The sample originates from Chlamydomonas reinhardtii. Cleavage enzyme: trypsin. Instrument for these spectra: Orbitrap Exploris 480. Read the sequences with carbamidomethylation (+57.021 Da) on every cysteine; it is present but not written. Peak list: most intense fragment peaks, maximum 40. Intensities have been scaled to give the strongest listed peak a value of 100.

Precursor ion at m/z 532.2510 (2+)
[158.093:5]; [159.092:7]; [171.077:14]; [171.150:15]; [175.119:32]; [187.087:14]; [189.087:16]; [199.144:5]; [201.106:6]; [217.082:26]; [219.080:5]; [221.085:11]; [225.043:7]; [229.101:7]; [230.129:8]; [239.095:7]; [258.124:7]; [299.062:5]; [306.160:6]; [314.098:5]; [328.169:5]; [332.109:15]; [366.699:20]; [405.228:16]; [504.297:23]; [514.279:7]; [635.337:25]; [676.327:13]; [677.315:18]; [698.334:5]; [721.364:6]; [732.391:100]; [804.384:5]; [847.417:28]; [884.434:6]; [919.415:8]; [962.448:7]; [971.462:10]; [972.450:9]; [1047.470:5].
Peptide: TDDPMVVMR [0.99]
Mass error: +3.4 ppm | Matched intensity: 67% | Bonds covered: 8 of 8 | Order taken from the database: none
Fragment assignments:
175.12	y1 +R
306.16	y2 +M
405.23	y3 +V
504.30	y4 +V
635.34	y5 +M
732.39	y6 +P
366.70	y6++
847.42	y7 +D
962.45	y8 +D
217.08	b2 +TD
332.11	b3 +D
158.09	y1-NH3
314.10	b3-H2O
189.09	a2
171.15	internal VV-CO
199.14	internal VV
201.11	internal PM-CO
229.10	internal PM
328.17	internal PMV